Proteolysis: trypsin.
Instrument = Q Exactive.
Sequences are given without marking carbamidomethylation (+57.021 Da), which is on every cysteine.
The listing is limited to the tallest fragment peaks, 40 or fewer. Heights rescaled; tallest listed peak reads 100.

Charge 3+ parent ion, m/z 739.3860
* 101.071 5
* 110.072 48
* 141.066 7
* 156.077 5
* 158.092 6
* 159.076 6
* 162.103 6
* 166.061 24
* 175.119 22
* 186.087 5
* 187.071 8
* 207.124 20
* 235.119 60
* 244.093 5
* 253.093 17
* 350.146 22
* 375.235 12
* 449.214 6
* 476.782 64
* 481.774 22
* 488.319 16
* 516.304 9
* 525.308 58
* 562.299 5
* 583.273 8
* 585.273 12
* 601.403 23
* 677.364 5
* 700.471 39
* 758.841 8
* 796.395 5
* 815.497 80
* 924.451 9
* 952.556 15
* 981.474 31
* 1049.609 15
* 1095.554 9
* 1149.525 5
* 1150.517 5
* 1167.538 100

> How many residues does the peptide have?
The peptide is 20 residues long.

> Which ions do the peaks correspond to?
175.119 y1 +R, 375.235 y3 +SL, 488.319 y4 +L, 601.403 y5 +L, 700.471 y6 +V, 815.497 y7 +D, 952.556 y8 +H, 476.782 y8 2+, 1049.609 y9 +P, 525.308 y9 2+, 677.364 y18 3+, 187.071 b2 +AD, 244.093 b3 +G, 585.273 b6 +QGR, 924.451 b9 +PLE, 1167.538 b11 +QD, 758.841 b14 2+ +PHD, 158.092 y1-NH3, 516.304 y9-H2O 2+, 1149.525 b11-H2O, 1150.517 b11-NH3, 159.076 a2, 186.087 internal GQ, 207.124 internal PH-CO, 235.119 internal PH, 253.093 internal HD, 350.146 internal DPH, 449.214 internal PHDV, 562.299 internal PHDVL, 583.273 internal PLEQD, 101.071 imm. Q, 110.072 imm. H

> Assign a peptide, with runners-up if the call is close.
ADGQGRPLEQDPHDVLLSLR, 99%